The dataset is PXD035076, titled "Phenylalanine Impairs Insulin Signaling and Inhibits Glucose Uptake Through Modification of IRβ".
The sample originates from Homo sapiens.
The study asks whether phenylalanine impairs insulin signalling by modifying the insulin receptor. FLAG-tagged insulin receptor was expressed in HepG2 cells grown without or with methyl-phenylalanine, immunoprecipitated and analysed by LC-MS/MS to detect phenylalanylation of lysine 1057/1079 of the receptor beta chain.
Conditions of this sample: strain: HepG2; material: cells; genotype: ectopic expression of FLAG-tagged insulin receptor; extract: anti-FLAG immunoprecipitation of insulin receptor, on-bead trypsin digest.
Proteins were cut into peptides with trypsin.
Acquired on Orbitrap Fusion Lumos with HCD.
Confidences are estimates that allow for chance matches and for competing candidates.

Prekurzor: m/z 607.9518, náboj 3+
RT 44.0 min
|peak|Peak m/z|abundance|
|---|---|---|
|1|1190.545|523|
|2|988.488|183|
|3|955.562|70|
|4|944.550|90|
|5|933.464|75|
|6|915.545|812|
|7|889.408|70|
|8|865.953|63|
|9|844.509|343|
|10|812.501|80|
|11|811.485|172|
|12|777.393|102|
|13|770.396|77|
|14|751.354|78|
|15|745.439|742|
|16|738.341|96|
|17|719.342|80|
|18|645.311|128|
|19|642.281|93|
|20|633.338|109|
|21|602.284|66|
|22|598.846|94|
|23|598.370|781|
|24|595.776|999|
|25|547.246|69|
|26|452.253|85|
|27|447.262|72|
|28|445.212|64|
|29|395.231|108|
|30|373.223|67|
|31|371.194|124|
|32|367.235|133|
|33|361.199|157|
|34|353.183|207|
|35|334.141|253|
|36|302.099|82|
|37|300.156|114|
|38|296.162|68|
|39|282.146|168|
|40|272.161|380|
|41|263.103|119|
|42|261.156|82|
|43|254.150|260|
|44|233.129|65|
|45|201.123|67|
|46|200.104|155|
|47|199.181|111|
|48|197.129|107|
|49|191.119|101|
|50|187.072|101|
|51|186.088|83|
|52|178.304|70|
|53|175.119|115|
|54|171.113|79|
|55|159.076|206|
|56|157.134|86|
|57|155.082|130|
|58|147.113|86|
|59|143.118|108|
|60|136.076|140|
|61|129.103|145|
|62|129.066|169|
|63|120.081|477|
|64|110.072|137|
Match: AGAFDAVPC[Carbamidomethyl]YHWSVGGK
Probability: 99%
Modified residues: carbamidomethylation on C9 | Chemical formula: C83H116N22O23S | Calculated monoisotopic mass: 1820.8304 Da | Matched intensity: 34% | Bonds covered: 12 of 16 | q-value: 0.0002 | Protein match: Monofunctional C1-tetrahydrofolate synthase, mitochondrial (MTHFD1L, Q6UB35) | Location: 820-836 | Observed mass: 1820.834 Da | Stretches of unproven order: A1-G2, D5-A6, S13-V14
Ions assigned: 110.07 [immonium H]; 120.08 [immonium F]; 129.07 [b2]; 129.10 [y1-H2O]; 136.08 [immonium Y]; 147.11 [y1]; 200.10 [b3]; 261.16 [y3]; 334.14 [internal AFD]; 447.26 [y5]; 547.25 [y9++]; 595.78 [y10++]; 633.34 [y6]; 645.31 [y11++]; 738.34 [y13++]; 770.40 [y7]; 933.46 [y8]; 1190.55 [y10]